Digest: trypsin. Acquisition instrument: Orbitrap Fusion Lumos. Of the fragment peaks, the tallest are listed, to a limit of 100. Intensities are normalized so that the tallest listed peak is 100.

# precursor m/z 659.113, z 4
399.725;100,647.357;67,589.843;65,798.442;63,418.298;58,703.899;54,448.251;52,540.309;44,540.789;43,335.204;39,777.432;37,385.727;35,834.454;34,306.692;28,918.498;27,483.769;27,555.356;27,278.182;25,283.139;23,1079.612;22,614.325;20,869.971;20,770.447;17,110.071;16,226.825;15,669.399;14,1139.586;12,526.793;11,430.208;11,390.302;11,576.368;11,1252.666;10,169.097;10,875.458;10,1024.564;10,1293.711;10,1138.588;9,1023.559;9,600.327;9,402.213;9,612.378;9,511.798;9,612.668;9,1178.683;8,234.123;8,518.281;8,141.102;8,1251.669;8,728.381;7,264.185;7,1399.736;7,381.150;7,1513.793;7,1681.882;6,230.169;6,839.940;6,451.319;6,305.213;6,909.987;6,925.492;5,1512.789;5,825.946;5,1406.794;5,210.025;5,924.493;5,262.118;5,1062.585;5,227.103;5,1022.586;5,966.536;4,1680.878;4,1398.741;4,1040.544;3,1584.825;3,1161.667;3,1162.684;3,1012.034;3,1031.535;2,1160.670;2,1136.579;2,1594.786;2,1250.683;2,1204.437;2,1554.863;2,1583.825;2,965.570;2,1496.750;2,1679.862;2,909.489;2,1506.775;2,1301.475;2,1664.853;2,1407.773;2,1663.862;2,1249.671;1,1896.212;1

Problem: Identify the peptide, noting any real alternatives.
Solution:
* [TMTpro]-LHGGEPANFLDVGGGATK[TMTpro]ER [confident]

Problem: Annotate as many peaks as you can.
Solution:
- 399.73: b5(2+)
- 647.36: y10(2+)
- 589.84: y9(2+)
- 798.44: b5
- 418.30: b1
- 703.90: y11(2+)
- 448.25: b6(2+)
- 540.31: y8(2+)
- 540.79: b8(2+)
- 335.20: b4(2+)
- 777.43: y12(2+)
- 834.45: y13(2+)
- 306.69: b3(2+)
- 918.50: y15(2+)
- 483.77: b7(2+)
- 555.36: b2
- 278.18: b2(2+)
- 283.14: internal PAN
- 1079.61: y8
- 614.33: b9(2+)
- 869.97: y14(2+)
- 770.45: a5
- 110.07: H immonium
- 669.40: b4
- 430.21: internal PANF
- 390.30: a1
- 169.10: internal PA
- 1293.71: y10
- 612.38: b3
- 511.80: y7(2+)
- 612.67: y15(3+)
- 1178.68: y9
- 234.12: internal NF-28
- 141.10: internal PA-28
- 728.38: b11(2+)
- 381.15: internal HGGE
- 305.21: cleaved tag
- 909.99: y15-17(2+)
- 1406.79: y11
- 262.12: internal NF
- 227.10: internal EP
- 1022.59: y7
- 966.54: b7
- 1161.67: y9-18 isotope
- 1031.54: y18-17(2+)
- 1160.67: y9-18
- 965.57: y6
- 909.49: y15-18(2+)

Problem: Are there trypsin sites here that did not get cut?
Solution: The count is 1, after K18.

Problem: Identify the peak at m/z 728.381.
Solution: The annotation at m/z 728.381 is b11(2+), which stands for the first 11 residues (LHGGEPANFLD), charge 2+.

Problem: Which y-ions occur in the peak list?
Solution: y6, y7, y8, y9, y10, y11, y12, y13, y14 and y15.